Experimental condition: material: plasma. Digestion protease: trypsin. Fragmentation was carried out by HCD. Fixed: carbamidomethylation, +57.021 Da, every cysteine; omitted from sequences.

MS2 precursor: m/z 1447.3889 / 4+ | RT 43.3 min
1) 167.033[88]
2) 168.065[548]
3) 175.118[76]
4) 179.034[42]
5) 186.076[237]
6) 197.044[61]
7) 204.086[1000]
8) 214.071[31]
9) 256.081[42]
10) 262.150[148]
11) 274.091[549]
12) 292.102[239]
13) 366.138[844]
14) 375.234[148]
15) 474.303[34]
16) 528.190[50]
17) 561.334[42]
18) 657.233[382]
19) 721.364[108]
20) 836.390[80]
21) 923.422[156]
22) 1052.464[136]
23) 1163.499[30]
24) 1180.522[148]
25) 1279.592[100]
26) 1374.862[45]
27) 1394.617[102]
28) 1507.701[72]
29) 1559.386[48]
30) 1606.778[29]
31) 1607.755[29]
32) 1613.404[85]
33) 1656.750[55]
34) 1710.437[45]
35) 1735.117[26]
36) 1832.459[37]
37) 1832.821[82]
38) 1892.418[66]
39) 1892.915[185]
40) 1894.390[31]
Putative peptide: none found